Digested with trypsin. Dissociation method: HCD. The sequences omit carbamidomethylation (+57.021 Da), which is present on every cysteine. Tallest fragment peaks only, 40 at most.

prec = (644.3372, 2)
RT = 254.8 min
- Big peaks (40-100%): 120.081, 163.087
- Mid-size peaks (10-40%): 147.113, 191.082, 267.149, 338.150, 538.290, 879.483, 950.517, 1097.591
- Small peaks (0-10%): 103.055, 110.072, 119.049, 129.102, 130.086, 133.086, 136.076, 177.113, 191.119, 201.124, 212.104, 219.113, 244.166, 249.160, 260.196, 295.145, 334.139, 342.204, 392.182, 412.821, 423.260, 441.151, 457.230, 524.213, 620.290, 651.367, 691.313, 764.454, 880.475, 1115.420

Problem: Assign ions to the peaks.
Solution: 147.113: y1 +K | 260.196: y2 +I | 423.260: y3 +Y | 538.290: y4 +D | 651.367: y5 +L | 764.454: y6 +L | 879.483: y7 +D | 950.517: y8 +A | 1097.591: y9 +F | 191.082: b1 +[+43.0058]-F | 338.150: b2 +F | 524.213: b4 +AD | 129.102: y1-18 | 130.086: y1-17 | 163.087: a1 | 191.119: internal FA-28 | 219.113: internal FA | 334.139: internal FAD | 342.204: internal DLL | 392.182: internal LDY | 457.230: internal DLLD | 120.081: F immonium | 136.076: Y immonium

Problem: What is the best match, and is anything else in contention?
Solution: [+43.0058]-FFADLLDYIK (99%)

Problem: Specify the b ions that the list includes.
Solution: b1, b2 and b4.

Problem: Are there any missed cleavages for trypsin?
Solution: No site was missed.

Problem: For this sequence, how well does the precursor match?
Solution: Referenced to the computed m/z of 644.3346, the error is +4.0 ppm.